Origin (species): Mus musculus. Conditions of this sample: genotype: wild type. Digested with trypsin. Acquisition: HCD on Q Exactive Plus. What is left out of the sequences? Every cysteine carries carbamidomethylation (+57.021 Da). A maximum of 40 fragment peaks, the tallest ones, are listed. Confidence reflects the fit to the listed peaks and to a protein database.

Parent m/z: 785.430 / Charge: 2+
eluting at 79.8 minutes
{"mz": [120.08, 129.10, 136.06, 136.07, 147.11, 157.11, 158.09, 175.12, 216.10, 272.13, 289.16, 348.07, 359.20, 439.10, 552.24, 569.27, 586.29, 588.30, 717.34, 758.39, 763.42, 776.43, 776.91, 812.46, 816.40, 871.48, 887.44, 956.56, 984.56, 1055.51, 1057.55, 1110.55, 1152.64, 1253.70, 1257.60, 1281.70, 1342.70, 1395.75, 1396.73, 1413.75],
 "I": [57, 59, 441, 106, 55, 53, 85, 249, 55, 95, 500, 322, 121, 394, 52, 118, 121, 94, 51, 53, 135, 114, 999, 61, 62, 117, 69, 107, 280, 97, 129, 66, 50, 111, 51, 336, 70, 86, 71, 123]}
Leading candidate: RAGVTCIILPAENR
ID confidence: high, 99%
Other contenders: none
Modified residues: only the fixed ones
Chemical formula: C66H116N22O20S
Protein match: Lon protease homolog, mitochondrial (Lonp1, Q8CGK3)
Residues: 893-906
Protein's organism: Mus musculus
Residues whose order the peaks leave open: G3-I7, P10-A11
Ion assignments: 175.12 y1; 289.16 y2; 586.29 y5; 812.46 y7; 1342.70 y12; 1413.75 y13; 758.39 b7; 871.48 b8; 984.56 b9; 1152.64 b11; 1281.70 b12; 1395.75 b13; 157.11 y1-H2O; 158.09 y1-NH3; 272.13 y2-NH3; 569.27 y5-NH3; 1396.73 y13-NH3; 956.56 a9; 1253.70 a12; 776.43 precursor-H2O++; 776.91 precursor-NH3++